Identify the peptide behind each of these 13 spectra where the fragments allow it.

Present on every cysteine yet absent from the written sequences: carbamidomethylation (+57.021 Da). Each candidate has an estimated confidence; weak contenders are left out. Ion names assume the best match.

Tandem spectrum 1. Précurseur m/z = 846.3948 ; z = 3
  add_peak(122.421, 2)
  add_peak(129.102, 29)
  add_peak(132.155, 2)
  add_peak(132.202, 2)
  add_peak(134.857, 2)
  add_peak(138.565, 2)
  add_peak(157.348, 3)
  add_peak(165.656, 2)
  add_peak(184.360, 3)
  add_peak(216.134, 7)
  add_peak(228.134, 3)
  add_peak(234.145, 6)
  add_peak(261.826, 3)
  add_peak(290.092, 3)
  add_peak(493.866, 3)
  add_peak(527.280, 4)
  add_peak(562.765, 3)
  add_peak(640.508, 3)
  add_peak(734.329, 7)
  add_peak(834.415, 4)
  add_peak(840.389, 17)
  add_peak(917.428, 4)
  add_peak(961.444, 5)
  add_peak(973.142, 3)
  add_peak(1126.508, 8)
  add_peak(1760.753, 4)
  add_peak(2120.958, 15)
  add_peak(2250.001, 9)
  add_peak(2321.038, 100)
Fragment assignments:
  216.13 b2
  840.39 parent-18^3
Top candidate: KSALALRWEAGIYANQEEEDN(deam)E 10%; else KSALALRWEAGIYAN(deam)QEEEDNE 10%; else LSSEHYSSQSHGNSM(ox)TELKPSSK 10%; else none of these 70%

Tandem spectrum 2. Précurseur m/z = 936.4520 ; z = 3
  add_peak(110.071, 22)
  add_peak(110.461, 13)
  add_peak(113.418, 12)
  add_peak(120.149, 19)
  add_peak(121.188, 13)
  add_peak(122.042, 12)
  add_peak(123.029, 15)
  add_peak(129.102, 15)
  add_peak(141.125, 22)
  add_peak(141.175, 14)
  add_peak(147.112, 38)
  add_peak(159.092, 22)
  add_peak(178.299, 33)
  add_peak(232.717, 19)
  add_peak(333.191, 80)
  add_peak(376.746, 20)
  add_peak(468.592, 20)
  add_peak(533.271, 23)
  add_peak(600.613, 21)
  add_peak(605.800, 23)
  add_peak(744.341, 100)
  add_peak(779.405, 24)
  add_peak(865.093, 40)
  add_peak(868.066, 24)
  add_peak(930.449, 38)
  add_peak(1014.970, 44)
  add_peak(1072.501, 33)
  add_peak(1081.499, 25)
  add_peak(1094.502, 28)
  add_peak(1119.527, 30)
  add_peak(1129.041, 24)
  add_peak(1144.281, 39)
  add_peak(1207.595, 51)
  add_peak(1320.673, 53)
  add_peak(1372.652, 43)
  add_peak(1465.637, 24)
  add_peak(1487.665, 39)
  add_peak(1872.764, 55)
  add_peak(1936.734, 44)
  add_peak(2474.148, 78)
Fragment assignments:
  147.11 y1
  333.19 y2
  533.27 y4
  1372.65 y13
  1487.67 y14
  744.34 y14^2
  1014.97 y19^2
  779.41 b7
  1094.50 b10
  1207.60 b11
  1320.67 b12
  1081.50 b21^2
  129.10 y1-18
  605.80 y11-18^2
  2474.15 y23-18
  1072.50 b21-18^2
  1129.04 b22-18^2
  930.45 parent-18^3
  110.07 Imm-H
  159.09 Imm-W
Top candidate: VDTVNHLADELIN(deam)SGHSDAATIAEWK 90%
Precursor mass error: -2.4 ppm

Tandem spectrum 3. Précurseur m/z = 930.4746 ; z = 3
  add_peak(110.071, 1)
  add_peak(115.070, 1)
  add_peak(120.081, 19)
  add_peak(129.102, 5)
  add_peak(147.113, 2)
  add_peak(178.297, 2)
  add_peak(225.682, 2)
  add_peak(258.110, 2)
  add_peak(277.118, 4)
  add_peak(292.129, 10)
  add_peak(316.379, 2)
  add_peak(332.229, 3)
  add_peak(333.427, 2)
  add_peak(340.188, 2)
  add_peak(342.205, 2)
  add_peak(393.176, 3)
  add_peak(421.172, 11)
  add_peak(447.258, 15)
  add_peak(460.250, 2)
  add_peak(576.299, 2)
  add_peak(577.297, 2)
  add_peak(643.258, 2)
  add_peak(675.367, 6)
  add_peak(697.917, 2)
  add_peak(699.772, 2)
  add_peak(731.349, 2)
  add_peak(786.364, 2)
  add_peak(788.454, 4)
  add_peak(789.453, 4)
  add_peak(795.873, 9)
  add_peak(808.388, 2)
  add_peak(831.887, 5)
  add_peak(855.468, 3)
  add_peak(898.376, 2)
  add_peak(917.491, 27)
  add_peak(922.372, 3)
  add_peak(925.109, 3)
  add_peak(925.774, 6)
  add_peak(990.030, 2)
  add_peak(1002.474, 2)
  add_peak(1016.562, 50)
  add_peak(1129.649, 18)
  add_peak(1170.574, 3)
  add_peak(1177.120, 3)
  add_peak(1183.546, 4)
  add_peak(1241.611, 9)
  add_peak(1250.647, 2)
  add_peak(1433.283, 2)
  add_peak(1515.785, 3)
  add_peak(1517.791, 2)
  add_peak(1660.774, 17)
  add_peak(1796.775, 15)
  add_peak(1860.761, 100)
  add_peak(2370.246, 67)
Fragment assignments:
  147.11 y1
  332.23 y3
  447.26 y4
  576.30 y5
  675.37 y6
  788.45 y7
  1016.56 y9
  1129.65 y10
  1515.79 y14
  292.13 b3
  421.17 b4
  1660.77 b16
  129.10 y1-18
  786.36 b15-18^2
  393.18 a4
  342.21 int(IVE)
  120.08 Imm-F
Top candidate: SGFEPASLKEEVGEEAIVELVEN(deam)GKK 85%; else none of these 15%
Precursor mass error: +0.0 ppm

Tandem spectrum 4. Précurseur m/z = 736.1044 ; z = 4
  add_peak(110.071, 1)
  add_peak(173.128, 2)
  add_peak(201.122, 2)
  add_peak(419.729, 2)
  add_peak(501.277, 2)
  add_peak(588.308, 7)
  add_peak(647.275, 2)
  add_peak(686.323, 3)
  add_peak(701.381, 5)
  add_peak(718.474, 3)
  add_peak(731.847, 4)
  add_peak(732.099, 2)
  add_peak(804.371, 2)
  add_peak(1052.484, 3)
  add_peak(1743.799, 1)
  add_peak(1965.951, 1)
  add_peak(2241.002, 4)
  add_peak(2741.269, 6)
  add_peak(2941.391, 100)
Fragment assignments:
  501.28 y4
  588.31 y5
  419.73 y7^2
  1965.95 y17
  2741.27 y24
  201.12 b2
  1743.80 b16
  1052.48 b19^2
  2241.00 b20
  173.13 a2
  731.85 parent-17^4
  2941.39 parent
  110.07 Imm-H
  732.10 parent-17^4 iso1
Top candidate: SLVQANPEVAMDSIIHMTQHISPTQR + a calcium ion in place of two protons (+37.947 Da) (site open) 40%; else none of these 60%

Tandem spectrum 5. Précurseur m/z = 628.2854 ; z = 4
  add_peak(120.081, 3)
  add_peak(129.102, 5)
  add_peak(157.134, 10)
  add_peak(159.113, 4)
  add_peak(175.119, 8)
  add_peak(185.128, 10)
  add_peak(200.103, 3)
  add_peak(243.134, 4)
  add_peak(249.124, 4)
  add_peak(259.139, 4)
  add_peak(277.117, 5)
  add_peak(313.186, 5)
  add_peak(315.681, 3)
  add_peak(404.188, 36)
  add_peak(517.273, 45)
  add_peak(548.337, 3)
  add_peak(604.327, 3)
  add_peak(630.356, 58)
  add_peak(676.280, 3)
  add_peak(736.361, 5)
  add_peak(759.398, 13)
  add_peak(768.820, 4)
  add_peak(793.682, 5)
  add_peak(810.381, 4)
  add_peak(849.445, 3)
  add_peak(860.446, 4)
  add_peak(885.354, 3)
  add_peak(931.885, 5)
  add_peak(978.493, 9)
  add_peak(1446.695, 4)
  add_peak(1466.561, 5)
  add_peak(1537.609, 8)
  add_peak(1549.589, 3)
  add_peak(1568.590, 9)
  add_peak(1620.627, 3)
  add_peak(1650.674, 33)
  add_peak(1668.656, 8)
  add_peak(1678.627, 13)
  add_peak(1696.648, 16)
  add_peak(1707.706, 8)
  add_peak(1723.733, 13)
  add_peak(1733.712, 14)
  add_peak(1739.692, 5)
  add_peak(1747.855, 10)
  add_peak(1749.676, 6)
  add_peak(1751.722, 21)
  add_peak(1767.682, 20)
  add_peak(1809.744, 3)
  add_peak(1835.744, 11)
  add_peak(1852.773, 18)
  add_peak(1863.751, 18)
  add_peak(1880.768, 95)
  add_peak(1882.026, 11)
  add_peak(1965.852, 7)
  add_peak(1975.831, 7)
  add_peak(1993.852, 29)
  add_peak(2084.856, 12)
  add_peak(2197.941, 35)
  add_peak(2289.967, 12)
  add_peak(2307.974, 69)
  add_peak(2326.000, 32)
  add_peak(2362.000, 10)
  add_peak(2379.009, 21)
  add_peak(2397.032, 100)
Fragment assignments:
  175.12 y1
  404.19 y3
  517.27 y4
  259.14 y4^2
  630.36 y5
  315.68 y5^2
  759.40 y6
  860.45 y7
  2084.86 y17
  2197.94 y18
  2326.00 y19
  2397.03 y20
  185.13 b2
  313.19 b3
  1650.67 b14
  1751.72 b15
  1880.77 b16
  1993.85 b17
  1809.74 y15-17
  2307.97 y19-18
  2379.01 y20-18
  1733.71 b15-18
  1863.75 b16-17
  1975.83 b17-18
  157.13 a2
  1723.73 a15
  1852.77 a16
  1965.85 a17
  200.10 int(AQ)
  243.13 int(LE)
Top candidate: IAQLEEELEEEQGNTELINDR plus a calcium ion in place of two protons (+37.947 Da), site not determined 90%

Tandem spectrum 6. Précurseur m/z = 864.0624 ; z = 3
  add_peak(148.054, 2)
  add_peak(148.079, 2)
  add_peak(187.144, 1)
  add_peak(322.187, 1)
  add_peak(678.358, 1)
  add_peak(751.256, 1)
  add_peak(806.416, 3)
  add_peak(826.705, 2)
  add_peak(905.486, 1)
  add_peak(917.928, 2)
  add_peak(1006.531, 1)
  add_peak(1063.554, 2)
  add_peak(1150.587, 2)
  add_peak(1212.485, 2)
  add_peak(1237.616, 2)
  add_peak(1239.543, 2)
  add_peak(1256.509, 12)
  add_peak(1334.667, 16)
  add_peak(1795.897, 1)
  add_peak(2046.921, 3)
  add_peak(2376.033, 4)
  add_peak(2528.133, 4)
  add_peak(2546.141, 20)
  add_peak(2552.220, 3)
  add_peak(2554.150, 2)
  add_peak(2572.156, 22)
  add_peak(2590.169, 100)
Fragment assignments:
  322.19 y2
  678.36 y5
  806.42 y6
  905.49 y7
  1006.53 y8
  1063.55 y9
  1150.59 y10
  1237.62 y11
  1334.67 y12
  1795.90 y16
  2376.03 y21
  1256.51 b11
  187.14 a2
  2590.17 parent
Top candidate: ITSENPDEGFKPSSGTVQELNFR, carrying a calcium ion in place of two protons (+37.947 Da) at an undetermined site 90%

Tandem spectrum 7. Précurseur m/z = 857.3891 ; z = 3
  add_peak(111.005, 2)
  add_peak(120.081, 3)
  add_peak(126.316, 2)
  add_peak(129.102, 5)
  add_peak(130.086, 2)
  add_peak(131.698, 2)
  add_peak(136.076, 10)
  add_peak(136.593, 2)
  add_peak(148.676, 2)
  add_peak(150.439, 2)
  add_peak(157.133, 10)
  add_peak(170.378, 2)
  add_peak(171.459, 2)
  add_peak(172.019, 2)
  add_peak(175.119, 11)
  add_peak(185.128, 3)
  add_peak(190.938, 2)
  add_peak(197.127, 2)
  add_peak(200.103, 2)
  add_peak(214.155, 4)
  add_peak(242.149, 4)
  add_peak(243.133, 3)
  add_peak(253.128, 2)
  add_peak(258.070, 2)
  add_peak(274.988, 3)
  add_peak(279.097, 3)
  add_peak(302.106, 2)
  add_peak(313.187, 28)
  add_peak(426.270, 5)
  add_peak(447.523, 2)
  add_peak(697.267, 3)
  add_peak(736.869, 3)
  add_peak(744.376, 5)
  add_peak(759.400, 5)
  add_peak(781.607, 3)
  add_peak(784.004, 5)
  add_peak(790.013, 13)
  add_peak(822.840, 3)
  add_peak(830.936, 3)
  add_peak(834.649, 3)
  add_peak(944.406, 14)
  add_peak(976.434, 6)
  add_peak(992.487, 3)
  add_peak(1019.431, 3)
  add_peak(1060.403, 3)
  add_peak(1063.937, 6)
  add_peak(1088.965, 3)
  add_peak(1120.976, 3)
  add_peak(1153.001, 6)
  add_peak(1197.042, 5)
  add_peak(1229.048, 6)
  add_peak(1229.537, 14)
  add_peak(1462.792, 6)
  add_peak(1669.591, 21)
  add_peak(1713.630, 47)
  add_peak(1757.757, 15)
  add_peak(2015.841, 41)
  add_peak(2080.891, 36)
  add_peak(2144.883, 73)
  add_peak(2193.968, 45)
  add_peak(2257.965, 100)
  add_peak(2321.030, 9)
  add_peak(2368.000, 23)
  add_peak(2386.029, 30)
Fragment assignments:
  175.12 y1
  759.40 y6
  822.84 y13^2
  1757.76 y14
  2015.84 y16
  2144.88 y17
  2257.97 y18
  2386.03 y19
  185.13 b2
  313.19 b3
  426.27 b4
  2080.89 y17-64
  1063.94 y17-18^2
  2193.97 y18-64
  1120.98 y18-17^2
  2368.00 y19-18
  157.13 a2
  200.10 int(AQ)
  214.16 int(QL-28)
  242.15 int(QL)
  243.13 int(LE)
Top candidate: IAQLEEELEEEQSNM(ox)ELLNDR and a sodium ion in place of a proton (+21.982 Da), position not fixed by the fragments 40%; else none of these 60%

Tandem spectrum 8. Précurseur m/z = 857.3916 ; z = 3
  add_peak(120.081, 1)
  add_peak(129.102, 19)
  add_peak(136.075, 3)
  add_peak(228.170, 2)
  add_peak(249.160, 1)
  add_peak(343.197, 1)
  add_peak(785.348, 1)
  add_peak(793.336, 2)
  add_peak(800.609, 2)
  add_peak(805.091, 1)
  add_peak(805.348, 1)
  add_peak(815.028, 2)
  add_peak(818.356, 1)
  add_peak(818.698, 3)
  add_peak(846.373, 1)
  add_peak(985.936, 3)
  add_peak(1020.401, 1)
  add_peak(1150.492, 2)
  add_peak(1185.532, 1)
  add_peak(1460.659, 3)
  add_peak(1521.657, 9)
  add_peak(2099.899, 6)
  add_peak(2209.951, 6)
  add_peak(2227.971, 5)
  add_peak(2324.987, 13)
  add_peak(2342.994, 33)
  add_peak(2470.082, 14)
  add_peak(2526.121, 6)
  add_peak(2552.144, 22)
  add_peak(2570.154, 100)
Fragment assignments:
  985.94 y17^2
  2099.90 y18
  2227.97 y19
  2342.99 y20
  228.17 b2
  343.20 b3
  129.10 y1-18
  2209.95 y19-18
  2324.99 y20-18
  2570.15 parent
Top candidate: VKDQEEELDEQAGTIQMLEQAK and a calcium ion in place of two protons (+37.947 Da), position not fixed by the fragments 40%; else none of these 60%

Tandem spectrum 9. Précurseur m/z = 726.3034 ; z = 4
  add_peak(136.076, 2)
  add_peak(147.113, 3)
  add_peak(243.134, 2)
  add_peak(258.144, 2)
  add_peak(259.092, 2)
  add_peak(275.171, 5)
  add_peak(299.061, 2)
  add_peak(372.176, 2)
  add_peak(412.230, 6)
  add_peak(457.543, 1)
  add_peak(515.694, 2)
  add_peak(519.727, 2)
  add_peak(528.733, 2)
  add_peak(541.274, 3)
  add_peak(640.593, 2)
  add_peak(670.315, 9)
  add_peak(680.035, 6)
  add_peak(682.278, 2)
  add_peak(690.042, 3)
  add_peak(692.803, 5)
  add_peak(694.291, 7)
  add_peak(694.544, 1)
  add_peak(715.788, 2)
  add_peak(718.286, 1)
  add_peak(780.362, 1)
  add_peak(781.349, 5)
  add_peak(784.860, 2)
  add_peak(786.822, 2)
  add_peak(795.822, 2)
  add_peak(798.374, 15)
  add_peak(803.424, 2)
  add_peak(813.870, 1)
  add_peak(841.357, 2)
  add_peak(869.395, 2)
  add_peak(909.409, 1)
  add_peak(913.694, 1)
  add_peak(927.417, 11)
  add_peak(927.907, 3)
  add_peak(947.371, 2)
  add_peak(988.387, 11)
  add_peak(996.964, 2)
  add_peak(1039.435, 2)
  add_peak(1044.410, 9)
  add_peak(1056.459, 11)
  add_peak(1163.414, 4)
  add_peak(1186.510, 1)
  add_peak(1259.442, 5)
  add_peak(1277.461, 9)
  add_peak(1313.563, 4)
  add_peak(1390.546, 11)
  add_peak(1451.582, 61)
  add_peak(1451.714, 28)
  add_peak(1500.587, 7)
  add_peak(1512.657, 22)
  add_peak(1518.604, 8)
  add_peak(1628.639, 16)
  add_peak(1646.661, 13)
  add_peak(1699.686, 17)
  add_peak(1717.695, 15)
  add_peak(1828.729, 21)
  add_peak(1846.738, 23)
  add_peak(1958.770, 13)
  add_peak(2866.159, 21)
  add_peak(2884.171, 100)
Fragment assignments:
  147.11 y1
  275.17 y2
  412.23 y3
  541.27 y4
  670.32 y5
  798.37 y6
  927.42 y7
  1056.46 y8
  528.73 y8^2
  1313.56 y11
  692.80 y12^2
  1512.66 y14
  927.91 y17^2
  1163.41 b11
  1277.46 b12
  1390.55 b13
  1518.60 b15
  1646.66 b17
  1717.70 b18
  1846.74 b19
  258.14 y2-17
  780.36 y6-18
  781.35 y6-17
  909.41 y7-18
  1039.44 y8-17
  519.73 y8-18^2
  1259.44 b12-18
  1500.59 b15-18
  1628.64 b17-18
  1699.69 b18-18
  1828.73 b19-18
  1958.77 b20-17
  259.09 int(EE)
Top candidate: EGPGPEDTVQDNLGAAGAEEEQEEHQK, carrying a calcium ion in place of two protons (+37.947 Da) at an undetermined site 90%

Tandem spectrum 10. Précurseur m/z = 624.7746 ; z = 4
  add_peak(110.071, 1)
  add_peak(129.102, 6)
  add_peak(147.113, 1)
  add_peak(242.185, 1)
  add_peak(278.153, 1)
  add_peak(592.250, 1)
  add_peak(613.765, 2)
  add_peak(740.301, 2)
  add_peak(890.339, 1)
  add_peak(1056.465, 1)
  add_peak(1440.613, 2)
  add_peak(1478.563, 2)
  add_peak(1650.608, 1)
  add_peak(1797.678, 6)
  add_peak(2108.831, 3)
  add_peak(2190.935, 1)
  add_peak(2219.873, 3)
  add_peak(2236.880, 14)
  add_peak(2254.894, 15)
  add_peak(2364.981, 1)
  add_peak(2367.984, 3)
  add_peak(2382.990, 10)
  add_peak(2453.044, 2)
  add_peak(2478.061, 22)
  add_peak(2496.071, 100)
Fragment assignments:
  147.11 y1
  278.15 y2
  1478.56 y11
  1650.61 y13
  1797.68 y14
  2254.89 y18
  2382.99 y19
  242.19 b2
  129.10 y1-18
  890.34 y14-18^2
  2108.83 y17-17
  2236.88 y18-18
  2364.98 y19-18
  2496.07 parent
  110.07 Imm-H
Top candidate: LKEQSIFGDHRDEEEETHMK with a calcium ion in place of two protons (+37.947 Da); the site is not settled 40%; else none of these 60%

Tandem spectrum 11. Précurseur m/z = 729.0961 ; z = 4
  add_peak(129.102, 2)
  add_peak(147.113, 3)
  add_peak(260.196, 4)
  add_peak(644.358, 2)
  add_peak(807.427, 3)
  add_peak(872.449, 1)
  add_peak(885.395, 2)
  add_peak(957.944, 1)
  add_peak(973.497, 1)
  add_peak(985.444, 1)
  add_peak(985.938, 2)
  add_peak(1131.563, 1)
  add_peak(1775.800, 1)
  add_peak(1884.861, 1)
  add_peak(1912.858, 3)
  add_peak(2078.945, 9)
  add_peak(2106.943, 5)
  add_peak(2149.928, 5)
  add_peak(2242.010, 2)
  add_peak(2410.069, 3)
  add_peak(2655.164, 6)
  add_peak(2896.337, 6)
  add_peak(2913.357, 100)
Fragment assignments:
  147.11 y1
  260.20 y2
  644.36 y6
  807.43 y7
  1775.80 b16
  1912.86 b17
  985.44 b18^2
  2106.94 b19
  885.40 b24^3
  129.10 y1-18
  2410.07 b22-18
  1884.86 a17
  2078.95 a19
  2913.36 parent
  985.94 b18^2 iso1
Top candidate: AGTFQAFEQFGQQLLAHGHYASPEIK with a calcium ion in place of two protons (+37.947 Da); the site is not settled 40%; else none of these 60%

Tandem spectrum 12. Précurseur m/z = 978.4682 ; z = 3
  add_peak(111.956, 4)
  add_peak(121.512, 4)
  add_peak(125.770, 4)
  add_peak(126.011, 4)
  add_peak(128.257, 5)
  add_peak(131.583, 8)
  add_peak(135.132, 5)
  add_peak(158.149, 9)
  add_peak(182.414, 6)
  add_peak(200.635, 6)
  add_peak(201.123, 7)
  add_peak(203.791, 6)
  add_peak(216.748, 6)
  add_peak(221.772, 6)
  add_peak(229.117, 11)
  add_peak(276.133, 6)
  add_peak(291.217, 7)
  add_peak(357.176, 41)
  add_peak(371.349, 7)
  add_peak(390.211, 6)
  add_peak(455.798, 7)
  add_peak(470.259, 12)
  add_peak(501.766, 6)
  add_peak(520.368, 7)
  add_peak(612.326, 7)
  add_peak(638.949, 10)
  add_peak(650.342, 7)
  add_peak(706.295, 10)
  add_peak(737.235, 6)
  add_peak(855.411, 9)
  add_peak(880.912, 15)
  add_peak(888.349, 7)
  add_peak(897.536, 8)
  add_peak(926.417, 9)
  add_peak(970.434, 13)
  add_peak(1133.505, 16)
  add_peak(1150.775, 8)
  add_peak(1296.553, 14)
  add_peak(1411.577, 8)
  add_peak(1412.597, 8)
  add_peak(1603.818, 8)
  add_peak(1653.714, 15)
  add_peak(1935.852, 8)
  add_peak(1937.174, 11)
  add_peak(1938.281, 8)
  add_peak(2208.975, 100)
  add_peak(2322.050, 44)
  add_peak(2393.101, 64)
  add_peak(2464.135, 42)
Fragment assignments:
  390.21 y3
  855.41 y7
  970.43 y8
  1133.51 y9
  1296.55 y10
  1411.58 y11
  706.30 y11^2
  1653.71 y13
  2208.98 y18
  2322.05 y19
  2393.10 y20
  2464.14 y21
  229.12 b2
  357.18 b3
  470.26 b4
  612.33 b6
  201.12 a2
Top candidate: VEQIAAIAQELNELDYYDS(fo)HNVNTR 80%; else none of these 20%

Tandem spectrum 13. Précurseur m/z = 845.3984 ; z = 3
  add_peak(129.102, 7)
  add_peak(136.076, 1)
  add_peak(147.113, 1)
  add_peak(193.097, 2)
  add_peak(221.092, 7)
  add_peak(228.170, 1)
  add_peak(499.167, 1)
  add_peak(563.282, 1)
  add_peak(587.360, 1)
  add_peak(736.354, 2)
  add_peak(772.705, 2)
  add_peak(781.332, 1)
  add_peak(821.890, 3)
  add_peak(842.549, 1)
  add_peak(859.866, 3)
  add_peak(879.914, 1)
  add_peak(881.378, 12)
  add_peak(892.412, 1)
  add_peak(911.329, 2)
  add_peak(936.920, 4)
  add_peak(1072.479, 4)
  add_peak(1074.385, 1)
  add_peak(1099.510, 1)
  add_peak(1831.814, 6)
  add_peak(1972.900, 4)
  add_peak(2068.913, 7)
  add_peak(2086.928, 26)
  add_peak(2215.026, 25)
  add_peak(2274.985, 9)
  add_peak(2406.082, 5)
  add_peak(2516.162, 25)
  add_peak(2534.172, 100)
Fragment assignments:
  147.11 y1
  587.36 y5
  821.89 y15^2
  936.92 y17^2
  2086.93 y19
  2215.03 y20
  221.09 b2
  563.28 b5
  892.41 b8
  1072.48 b20^2
  2274.99 b21
  129.10 y1-18
  2068.91 y19-18
  1099.51 y20-17^2
  193.10 a2
  2534.17 parent
  136.08 Imm-Y
Top candidate: GYVKDVDDGLQAAEEVGYPVMIK with a calcium ion in place of two protons (+37.947 Da) (unlocalised) 40%; else none of these 60%

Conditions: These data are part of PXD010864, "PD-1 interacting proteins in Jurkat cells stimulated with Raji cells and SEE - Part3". This sample is of Homo sapiens origin. Affinity purification-mass spectrometry of Twin-Strep-tagged PD-1 expressed in Jurkat T cells to define the PD-1 interactome after contact with Raji B cells, with or without PD-L1 and the superantigen SEE. Cells were lysed before or 2 and 5 min after contact, with untagged PD-1 Jurkat cells as specificity controls, in three biological replicates. The runs here are peak lists from data-dependent runs used for spectral library building. Cleaved with trypsin. Mass spectrometer: Orbitrap Fusion Lumos. Fragment peaks have been charge-reduced to 1+ wherever their charge could be determined.